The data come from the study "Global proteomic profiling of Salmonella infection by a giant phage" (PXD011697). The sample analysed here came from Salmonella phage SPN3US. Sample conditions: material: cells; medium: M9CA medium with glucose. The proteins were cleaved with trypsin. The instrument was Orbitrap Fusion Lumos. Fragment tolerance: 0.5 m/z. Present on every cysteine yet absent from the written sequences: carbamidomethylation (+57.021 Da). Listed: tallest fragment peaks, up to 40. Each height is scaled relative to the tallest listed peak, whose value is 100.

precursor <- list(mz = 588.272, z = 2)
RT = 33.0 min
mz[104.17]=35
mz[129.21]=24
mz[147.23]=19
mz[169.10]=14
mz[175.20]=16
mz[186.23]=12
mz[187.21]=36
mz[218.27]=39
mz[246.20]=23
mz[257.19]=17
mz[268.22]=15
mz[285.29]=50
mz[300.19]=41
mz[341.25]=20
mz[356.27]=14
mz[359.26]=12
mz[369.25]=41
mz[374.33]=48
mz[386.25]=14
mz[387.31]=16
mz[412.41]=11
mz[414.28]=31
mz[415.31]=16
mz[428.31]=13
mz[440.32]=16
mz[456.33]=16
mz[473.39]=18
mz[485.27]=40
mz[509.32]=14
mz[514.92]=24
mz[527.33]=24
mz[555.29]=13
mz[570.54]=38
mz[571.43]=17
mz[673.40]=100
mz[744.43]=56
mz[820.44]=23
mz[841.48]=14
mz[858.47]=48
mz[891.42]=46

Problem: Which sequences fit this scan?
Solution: EGMNASPDGVAK
Est. probability: 0.99

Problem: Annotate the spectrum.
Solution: 147.23 y1, 218.27 y2, 374.33 y4, 673.40 y7, 744.43 y8, 858.47 y9, 187.21 b2, 129.21 y1-H2O, 356.27 y4-H2O, 169.10 b2-H2O, 300.19 b3-H2O, 414.28 b4-H2O, 485.27 b5-H2O, 841.48 y9-NH3 or b9-H2O, 104.17 immonium M

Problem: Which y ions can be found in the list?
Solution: y1, y2, y4, y7, y8 and y9.